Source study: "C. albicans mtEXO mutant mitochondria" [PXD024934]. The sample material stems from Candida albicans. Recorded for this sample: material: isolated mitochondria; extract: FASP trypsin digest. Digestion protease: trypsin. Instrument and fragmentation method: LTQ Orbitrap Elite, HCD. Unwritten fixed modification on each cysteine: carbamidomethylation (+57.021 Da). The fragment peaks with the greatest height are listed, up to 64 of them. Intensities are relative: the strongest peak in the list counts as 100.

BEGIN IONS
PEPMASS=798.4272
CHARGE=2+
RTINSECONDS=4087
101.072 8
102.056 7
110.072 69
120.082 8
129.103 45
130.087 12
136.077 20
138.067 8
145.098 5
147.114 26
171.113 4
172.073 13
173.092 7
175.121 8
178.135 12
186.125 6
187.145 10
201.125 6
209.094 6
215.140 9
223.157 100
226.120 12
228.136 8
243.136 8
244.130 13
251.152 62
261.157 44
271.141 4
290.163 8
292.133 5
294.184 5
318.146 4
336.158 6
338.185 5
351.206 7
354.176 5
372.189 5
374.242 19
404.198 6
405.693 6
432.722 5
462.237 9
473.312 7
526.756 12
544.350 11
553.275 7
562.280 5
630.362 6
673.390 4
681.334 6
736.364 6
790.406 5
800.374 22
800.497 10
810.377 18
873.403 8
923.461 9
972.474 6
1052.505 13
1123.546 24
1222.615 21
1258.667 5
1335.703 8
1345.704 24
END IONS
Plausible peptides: {"HISSQQELEAVINK": 0.99}
Modified residues: none; Mass error: +5.2 ppm; Share of listed intensity explained: 73%; Protein's organism: Candida albicans; Order not fixed by the main ion series: H1-I2, S4-Q5
Assignments: 147.114 -> y1 +K; 261.157 -> y2 +N; 374.242 -> y3 +I; 473.312 -> y4 +V; 544.350 -> y5 +A; 673.390 -> y6 +E; 1258.667 -> y11; 1345.704 -> y12 +S; 251.152 -> b2 +HI; 338.185 -> b3 +S; 553.275 -> b5 +SQ; 681.334 -> b6 +Q; 810.377 -> b7 +E; 405.693 -> b7^2; 923.461 -> b8 +L; 462.237 -> b8^2; 1052.505 -> b9 +E; 526.756 -> b9^2; 1123.546 -> b10 +A; 562.280 -> b10^2; 1222.615 -> b11 +V; 1335.703 -> b12 +I; 129.103 -> y1-18; 130.087 -> y1-17; 244.130 -> y2-17; 223.157 -> a2; 171.113 -> int AV; 201.125 -> int IS; 215.140 -> int EL-28; 228.136 -> int IN; 243.136 -> int EL; 101.072 -> Q immonium; 102.056 -> E immonium; 110.072 -> H immonium